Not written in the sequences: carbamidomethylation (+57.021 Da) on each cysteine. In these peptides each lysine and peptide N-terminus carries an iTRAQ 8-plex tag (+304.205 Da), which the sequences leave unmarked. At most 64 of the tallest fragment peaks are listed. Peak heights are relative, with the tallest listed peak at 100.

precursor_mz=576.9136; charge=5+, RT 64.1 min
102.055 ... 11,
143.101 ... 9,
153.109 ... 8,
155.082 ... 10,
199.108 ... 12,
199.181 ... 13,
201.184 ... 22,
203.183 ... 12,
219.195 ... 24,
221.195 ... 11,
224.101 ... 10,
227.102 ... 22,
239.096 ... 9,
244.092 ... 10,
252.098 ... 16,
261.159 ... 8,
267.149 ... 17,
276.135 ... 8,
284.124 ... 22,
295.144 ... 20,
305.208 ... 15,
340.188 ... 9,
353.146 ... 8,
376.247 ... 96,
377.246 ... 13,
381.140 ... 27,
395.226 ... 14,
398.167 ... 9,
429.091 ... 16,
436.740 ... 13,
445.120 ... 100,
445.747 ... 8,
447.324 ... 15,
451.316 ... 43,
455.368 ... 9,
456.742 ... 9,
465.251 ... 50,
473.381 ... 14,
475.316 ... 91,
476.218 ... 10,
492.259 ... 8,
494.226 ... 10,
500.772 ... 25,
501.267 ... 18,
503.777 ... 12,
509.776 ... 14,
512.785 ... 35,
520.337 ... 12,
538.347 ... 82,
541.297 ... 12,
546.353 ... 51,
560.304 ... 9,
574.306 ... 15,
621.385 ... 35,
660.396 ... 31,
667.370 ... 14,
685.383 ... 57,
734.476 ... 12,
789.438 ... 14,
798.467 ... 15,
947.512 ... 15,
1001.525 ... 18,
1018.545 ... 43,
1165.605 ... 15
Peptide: AVANETGAFFFLINGPEIM[Oxidation]SK - very high, 99%
Calculated monoisotopic mass: 2879.5353 Da | Intensity explained: 64% | Cleavages seen: 14 of 20 | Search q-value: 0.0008 | Observed mass: 2879.532 Da | Residues the ladder does not order: T6-G7, F10-N14, P16-E17
Peaks accounted for:
m/z 102.06: E immonium
m/z 155.08: int(GP)
m/z 199.11: int(PE-CO)
m/z 227.10: int(PE)
m/z 244.09: int(NE)
m/z 261.16: int(FL)
m/z 267.15: int(FF-CO)
m/z 276.14: int(GAF)
m/z 284.12: int(GPE)
m/z 295.14: int(FF)
m/z 305.21: cleaved tag
m/z 340.19: int(PEI)
m/z 376.25: b1
m/z 377.25: b1 13C
m/z 398.17: int(NGPE)
m/z 447.32: a2
m/z 451.32: y1
m/z 475.32: b2
m/z 503.78: y6-H2O++
m/z 512.79: y6++
m/z 520.34: y2-H2O
m/z 538.35: y2
m/z 541.30: y7++
m/z 546.35: b3
m/z 621.39: y3-CH4SO
m/z 660.40: b4
m/z 667.37: y3-H2O
m/z 685.38: y3
m/z 734.48: y4-CH4SO
m/z 789.44: b5
m/z 798.47: y4
m/z 947.51: b7
m/z 1001.53: b8-NH3
m/z 1018.55: b8
m/z 1165.61: b9

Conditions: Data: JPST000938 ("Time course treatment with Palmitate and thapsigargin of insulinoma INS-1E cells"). organism=Rattus rattus. Conditions of this sample: material: INS-1E insulinoma cells; strain: INS-1E. Proteins were subjected to digestion with trypsin. Note that the data were acquired on LTQ Orbitrap Velos with HCD fragmentation.